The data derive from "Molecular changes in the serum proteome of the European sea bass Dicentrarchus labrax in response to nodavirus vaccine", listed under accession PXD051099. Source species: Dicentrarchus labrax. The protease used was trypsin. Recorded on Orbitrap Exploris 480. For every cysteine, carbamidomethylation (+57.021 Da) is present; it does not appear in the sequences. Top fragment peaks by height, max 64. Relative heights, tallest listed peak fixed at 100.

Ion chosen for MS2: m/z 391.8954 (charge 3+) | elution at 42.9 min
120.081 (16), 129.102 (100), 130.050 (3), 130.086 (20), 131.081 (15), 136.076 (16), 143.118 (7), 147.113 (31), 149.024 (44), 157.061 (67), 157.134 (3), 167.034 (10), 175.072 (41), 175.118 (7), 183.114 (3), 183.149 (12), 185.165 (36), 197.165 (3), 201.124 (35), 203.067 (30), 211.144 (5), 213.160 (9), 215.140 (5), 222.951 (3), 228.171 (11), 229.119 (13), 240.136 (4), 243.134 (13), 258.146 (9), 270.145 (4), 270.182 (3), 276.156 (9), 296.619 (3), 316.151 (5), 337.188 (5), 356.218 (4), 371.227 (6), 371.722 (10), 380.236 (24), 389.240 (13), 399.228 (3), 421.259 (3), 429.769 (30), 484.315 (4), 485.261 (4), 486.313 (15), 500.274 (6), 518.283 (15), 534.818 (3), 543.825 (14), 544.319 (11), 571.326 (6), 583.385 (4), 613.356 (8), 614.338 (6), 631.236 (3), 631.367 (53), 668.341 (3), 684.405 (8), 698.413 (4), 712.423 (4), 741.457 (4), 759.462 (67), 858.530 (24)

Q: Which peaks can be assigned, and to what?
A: 147.113 [y1 +K]; 276.156 [y2 +E]; 389.240 [y3 +L]; 518.283 [y4 +E]; 631.367 [y5 +L]; 759.462 [y6 +K]; 380.236 [y6 2+]; 858.530 [y7 +V]; 429.769 [y7 2+]; 486.313 [y8 2+ +I]; 543.825 [y9 2+ +D]; 203.067 [b2 +SD]; 316.151 [b3 +I]; 129.102 [y1-H2O]; 130.086 [y1-NH3]; 258.146 [y2-H2O]; 371.227 [y3-H2O]; 500.274 [y4-H2O]; 613.356 [y5-H2O]; 614.338 [y5-NH3]; 741.457 [y6-H2O]; 371.722 [y6-NH3 2+]; 421.259 [y7-NH3 2+]; 534.818 [y9-H2O 2+]; 175.072 [a2]; 185.165 [int IV-CO]; 201.124 [int DI-CO]; 213.160 [int IV]; 215.140 [int LE-CO]; 228.171 [int VK]; 229.119 [int DI]; 243.134 [int LE]; 356.218 [int LEL]; 484.315 [int KLEL]; 485.261 [int LELE]

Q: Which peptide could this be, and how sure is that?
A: SDIVKLELEK - 99%